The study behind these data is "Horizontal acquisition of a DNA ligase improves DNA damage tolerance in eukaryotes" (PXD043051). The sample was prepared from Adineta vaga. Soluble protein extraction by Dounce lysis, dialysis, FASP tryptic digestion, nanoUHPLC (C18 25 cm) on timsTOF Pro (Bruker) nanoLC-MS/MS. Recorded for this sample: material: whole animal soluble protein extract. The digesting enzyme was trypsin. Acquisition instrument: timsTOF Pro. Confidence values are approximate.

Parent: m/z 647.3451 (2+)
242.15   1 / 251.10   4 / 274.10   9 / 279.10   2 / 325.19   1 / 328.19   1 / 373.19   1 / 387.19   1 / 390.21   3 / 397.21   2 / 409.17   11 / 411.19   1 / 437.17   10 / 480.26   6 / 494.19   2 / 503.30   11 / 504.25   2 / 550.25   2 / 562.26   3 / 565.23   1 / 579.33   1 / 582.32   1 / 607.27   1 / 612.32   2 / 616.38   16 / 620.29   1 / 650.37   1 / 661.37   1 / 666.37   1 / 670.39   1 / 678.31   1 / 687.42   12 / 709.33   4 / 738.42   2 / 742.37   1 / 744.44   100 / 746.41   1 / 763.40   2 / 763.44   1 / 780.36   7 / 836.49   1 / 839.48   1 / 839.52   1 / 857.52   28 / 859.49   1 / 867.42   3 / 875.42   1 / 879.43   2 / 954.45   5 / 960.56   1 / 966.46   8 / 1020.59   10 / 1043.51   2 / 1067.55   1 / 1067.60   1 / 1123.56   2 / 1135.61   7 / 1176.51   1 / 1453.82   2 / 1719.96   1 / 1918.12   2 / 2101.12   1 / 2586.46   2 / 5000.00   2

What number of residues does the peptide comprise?
12 residues.

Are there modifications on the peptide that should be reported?
No, nothing to report.

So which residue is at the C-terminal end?
It is arginine (R).

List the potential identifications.
SADYIGALLSQR
Conf.: 0.99
Lower-ranked matches: none close

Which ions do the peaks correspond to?
242.15 -> internal-IGA, 251.10 -> internal-DY-CO, 274.10 -> b3, 279.10 -> internal-DY, 390.21 -> y3, 409.17 -> a4, 437.17 -> b4, 503.30 -> y4, 550.25 -> b5, 607.27 -> b6, 616.38 -> y5, 670.39 -> y6-NH3, 678.31 -> b7, 687.42 -> y6, 744.44 -> y7, 857.52 -> y8, 1020.59 -> y9, 1135.61 -> y10